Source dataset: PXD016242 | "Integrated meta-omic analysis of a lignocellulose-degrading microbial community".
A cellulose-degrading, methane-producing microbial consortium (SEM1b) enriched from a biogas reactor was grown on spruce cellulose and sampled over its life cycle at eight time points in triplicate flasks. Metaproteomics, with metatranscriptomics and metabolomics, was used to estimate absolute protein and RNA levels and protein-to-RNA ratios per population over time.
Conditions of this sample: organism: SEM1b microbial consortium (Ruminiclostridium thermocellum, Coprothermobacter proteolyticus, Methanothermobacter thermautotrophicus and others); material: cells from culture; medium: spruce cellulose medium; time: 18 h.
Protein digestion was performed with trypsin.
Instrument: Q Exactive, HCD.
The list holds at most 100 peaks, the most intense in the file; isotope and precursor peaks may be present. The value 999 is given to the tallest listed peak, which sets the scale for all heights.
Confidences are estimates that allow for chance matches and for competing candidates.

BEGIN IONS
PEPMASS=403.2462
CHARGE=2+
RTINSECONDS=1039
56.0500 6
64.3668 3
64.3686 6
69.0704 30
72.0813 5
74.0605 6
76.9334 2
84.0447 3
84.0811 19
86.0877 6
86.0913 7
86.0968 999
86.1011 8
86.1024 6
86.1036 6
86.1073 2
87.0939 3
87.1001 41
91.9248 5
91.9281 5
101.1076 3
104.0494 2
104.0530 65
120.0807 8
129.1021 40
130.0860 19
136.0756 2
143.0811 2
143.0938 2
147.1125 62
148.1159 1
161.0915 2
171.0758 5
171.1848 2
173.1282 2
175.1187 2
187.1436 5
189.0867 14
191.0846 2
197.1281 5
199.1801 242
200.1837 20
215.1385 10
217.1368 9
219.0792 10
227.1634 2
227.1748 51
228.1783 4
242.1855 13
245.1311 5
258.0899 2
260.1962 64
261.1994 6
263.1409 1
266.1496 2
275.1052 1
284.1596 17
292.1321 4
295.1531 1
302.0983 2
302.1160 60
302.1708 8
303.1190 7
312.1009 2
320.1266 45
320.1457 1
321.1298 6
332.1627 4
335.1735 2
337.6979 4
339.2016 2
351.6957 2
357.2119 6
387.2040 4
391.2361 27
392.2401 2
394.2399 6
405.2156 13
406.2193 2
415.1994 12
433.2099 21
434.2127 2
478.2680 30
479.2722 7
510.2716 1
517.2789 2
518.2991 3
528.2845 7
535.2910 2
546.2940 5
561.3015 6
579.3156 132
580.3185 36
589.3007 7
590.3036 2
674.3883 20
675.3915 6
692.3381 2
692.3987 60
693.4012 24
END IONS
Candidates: {"ILTSMLK": 0.99}
Mods: none
Elemental formula: C36H68N8O10S
Mass error: -0.1 ppm
Intensity explained: 90%
Bonds covered: 6 of 6
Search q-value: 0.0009
Precursor neutral mass: 804.478 Da
Residues the ladder does not order: none
Matched peaks: 74.0605: imm(T), 84.0811: imm(K-NH3), 86.0968: imm(L/I), 101.1076: imm(K), 104.0530: imm(M), 129.1021: y1-H2O, 130.0860: y1-NH3, 147.1125: y1, 148.1159: y1 iso1, 161.0915: internal TS-CO, 171.0758: internal TS-H2O, 187.1436: internal LT-CO, 189.0867: internal TS, 191.0846: internal SM-CO, 197.1281: internal LT-H2O, 199.1801: a2, 200.1837: a2 iso1, 215.1385: internal LT, 217.1368: internal ML-CO, 219.0792: internal SM, 227.1748: b2, 228.1783: b2 iso1, 242.1855: y2-H2O, 245.1311: internal ML, 260.1962: y2, 261.1994: y2 iso1, 284.1596: internal LTS-H2O, 302.1160: internal TSM-H2O, 302.1708: internal LTS, 303.1190: internal TSM-H2O iso1, 320.1266: internal TSM, 321.1298: internal TSM iso1, 332.1627: internal SML, 337.6979: y6-H2O++, 391.2361: y3, 392.2401: y3 iso1, 394.2399: parent-H2O++, 433.2099: internal LTSM, 434.2127: internal LTSM iso1, 478.2680: y4, 479.2722: y4 iso1, 518.2991: a5, 528.2845: b5-H2O, 546.2940: b5, 561.3015: y5-H2O, 579.3156: y5, 580.3185: y5 iso1, 674.3883: y6-H2O, 675.3915: y6-H2O iso1, 692.3987: y6, 693.4012: y6 iso1